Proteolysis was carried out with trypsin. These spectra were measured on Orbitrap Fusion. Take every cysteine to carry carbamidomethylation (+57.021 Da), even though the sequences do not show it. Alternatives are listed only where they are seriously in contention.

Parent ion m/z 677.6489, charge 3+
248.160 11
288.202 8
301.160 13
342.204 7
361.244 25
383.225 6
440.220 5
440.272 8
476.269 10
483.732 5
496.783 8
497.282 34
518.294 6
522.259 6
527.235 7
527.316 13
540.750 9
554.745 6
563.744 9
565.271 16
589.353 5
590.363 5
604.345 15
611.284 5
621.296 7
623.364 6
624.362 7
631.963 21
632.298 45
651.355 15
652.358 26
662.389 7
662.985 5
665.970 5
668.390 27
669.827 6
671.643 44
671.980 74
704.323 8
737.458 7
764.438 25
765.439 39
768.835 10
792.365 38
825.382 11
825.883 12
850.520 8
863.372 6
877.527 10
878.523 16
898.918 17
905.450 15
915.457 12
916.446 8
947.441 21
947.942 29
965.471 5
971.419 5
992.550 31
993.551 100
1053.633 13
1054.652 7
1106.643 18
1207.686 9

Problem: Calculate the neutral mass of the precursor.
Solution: M = (m/z − 1.00728) × 3 = 2029.925 Da.

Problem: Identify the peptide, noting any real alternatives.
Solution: HPFLEYDSHINCTELR, 99%

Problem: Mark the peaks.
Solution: 288.20: y2, 518.29: y4, 554.75: b9-H2O++, 563.74: b9++, 565.27: y9++, 611.28: b10-H2O++, 631.96: y15+++, 632.30: y15+++ isotope, 671.64: precursor-H2O+++, 671.98: precursor-NH3+++, 704.32: y11++, 768.84: y12++, 792.37: y6, 825.38: y13++, 825.88: y13++ isotope, 863.37: b14-H2O++, 898.92: y14++, 905.45: y7, 947.44: y15++, 947.94: y15++ isotope, 971.42: b8-H2O